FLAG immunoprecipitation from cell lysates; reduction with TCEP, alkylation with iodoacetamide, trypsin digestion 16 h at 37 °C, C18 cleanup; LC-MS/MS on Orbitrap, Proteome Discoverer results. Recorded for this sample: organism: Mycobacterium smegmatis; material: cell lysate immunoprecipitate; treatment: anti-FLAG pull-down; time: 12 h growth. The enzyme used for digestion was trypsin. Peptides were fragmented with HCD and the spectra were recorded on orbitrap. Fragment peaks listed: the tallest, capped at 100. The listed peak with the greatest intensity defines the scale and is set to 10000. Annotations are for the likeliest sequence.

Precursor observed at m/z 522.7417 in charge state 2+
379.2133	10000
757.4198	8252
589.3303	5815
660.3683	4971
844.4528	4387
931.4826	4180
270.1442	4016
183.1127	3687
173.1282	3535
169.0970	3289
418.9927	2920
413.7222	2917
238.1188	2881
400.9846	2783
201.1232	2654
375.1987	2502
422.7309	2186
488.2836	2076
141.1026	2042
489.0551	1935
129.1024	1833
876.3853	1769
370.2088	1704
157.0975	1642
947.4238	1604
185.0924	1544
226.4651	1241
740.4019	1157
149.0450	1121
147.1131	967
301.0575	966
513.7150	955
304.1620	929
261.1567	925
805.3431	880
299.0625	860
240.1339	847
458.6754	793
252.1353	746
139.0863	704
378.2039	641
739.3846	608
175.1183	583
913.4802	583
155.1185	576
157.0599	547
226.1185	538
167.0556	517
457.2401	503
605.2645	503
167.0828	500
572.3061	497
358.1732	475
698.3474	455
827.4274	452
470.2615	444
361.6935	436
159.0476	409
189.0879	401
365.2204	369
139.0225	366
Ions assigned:
141.1026 → a2
169.0970 → b2
175.1183 → y1
240.1339 → b3
304.1620 → y2
605.2645 → y4
805.3431 → y6
876.3853 → y7
947.4238 → y8
Ranking:
1. PAAAEWDER, 85%
Modified residues: none; Theoretical neutral mass: 1043.4672 Da; Error: +1.6 ppm; Intensity explained: 11%; Backbone bonds with an ion: 6 of 8; Measured neutral mass: 1043.469 Da